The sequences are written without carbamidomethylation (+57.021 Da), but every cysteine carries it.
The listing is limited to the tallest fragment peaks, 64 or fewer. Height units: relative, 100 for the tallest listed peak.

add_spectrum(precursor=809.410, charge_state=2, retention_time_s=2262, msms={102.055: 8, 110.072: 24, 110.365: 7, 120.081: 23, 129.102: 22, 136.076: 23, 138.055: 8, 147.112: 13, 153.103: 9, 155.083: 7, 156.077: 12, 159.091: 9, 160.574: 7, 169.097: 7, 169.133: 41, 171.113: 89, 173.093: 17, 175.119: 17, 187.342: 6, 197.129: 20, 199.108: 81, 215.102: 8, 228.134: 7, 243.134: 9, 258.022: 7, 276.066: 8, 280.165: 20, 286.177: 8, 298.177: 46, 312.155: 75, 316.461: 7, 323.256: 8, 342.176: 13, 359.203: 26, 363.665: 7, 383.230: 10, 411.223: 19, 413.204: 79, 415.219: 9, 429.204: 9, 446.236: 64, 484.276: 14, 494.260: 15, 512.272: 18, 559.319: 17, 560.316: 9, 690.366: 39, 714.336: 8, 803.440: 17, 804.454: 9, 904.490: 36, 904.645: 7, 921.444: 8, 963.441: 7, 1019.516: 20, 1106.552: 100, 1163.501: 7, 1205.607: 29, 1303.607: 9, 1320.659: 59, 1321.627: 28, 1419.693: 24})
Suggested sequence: TPVDVSDTLMISPSR [very high]
Formula: C68H116N18O25S
Calculated mass: 1616.8080 Da
Intensity explained: 74%
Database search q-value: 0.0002
Residues the ladder does not order: T1-P2, P13-S14
Ion assignments: 175.119 [y1], 359.203 [y3], 446.236 [y4], 559.319 [y5], 690.366 [y6], 803.440 [y7], 904.490 [y8], 1019.516 [y9], 1106.552 [y10], 1205.607 [y11], 1320.659 [y12], 1419.693 [y13], 199.108 [b2], 298.177 [b3], 413.204 [b4], 512.272 [b5], 714.336 [b7], 342.176 [y3-17], 429.204 [y4-17], 1303.607 [y12-17], 280.165 [b3-18], 494.260 [b5-18], 171.113 [a2], 484.276 [a5], 169.133 [internal-PV-28], 197.129 [internal-PV], 215.102 [internal-VD], 312.155 [internal-PVD], 411.223 [internal-PVDV]

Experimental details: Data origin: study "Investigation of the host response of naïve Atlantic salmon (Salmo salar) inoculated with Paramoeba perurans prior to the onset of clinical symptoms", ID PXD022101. Organism: Salmo salar. Sample conditions: material: blood serum. Protein cleavage by trypsin. Instrument used: Q Exactive. Fragmentation used: HCD.